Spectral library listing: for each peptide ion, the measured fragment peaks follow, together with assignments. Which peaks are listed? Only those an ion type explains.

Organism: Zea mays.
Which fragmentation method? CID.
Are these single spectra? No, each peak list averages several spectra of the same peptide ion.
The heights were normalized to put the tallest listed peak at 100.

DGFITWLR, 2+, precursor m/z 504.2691
mass_to_charge:688.41 int:100 annotation:y5+, mass_to_charge:575.32 int:89 annotation:y4+, mass_to_charge:474.28 int:22 annotation:y3+,
mass_to_charge:320.12 int:8 annotation:b3+, mass_to_charge:835.48 int:7 annotation:y6+, mass_to_charge:475.28 int:5 annotation:y3+ iso1,
mass_to_charge:271.17 int:5 annotation:y2-NH3+, mass_to_charge:362.20 int:4 annotation:int. FIT, mass_to_charge:558.30 int:4 annotation:y4-NH3+,
mass_to_charge:874.47 int:3 annotation:y7-H2O+, mass_to_charge:292.13 int:3 annotation:a3+, mass_to_charge:818.45 int:3 annotation:y6-NH3+,
mass_to_charge:288.20 int:2 annotation:y2+, mass_to_charge:409.24 int:2 annotation:y6-H2O++, mass_to_charge:670.39 int:2 annotation:y5-H2O+,
mass_to_charge:438.23 int:2 annotation:y7-NH3++, mass_to_charge:557.31 int:2 annotation:y4-H2O+
Match confidence: 99%